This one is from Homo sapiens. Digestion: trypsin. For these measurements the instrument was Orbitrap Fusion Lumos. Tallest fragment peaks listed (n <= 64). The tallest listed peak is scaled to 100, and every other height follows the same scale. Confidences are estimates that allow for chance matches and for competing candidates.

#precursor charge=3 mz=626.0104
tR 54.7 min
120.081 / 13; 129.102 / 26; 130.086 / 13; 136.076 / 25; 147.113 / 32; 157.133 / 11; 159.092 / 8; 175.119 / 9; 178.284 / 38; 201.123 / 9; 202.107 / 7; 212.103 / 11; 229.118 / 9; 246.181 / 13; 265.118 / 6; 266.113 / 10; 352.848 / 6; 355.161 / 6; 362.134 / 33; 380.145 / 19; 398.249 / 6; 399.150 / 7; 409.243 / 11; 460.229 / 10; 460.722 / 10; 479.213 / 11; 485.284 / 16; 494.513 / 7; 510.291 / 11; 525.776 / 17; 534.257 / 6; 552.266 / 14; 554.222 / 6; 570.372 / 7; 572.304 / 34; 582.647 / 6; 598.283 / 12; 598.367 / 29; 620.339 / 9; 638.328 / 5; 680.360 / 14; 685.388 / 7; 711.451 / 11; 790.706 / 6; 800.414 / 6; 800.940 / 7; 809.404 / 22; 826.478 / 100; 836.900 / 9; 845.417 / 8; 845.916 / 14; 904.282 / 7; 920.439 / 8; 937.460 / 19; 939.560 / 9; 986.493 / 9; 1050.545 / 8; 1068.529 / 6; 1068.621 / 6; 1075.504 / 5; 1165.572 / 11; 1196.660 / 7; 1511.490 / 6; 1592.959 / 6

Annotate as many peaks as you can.
147.113 (y1); 552.266 (y4); 680.360 (y5); 809.404 (y6); 937.460 (y7); 1050.545 (y8); 525.776 (y8^2); 1165.572 (y9); 398.249 (b3); 485.284 (b4); 598.367 (b5); 711.451 (b6); 826.478 (b7); 939.560 (b8); 1196.660 (b10); 800.940 (b13^2); 129.102 (y1-H2O); 130.086 (y1-NH3); 534.257 (y4-H2O); 920.439 (y7-NH3); 460.229 (y7-H2O^2); 460.722 (y7-NH3^2); 570.372 (a5); 620.339 (precursor-NH3^3); 201.123 (internal SL); 229.118 (internal LD); 120.081 (immonium F)

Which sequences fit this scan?
RIQSLLDIQEKEFEK - 0.99

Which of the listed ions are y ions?
y1, y4, y5, y6, y7, y8 and y9.

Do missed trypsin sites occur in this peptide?
The number of missed sites is 2: after R1 and K11.

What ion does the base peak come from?
The ion observed at m/z 826.478 is b7. It represents the first 7 residues (RIQSLLD), charge 1+.

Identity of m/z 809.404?
Assignment for m/z 809.404: y6, i.e. the last 6 residues (EKEFEK), charge 1+.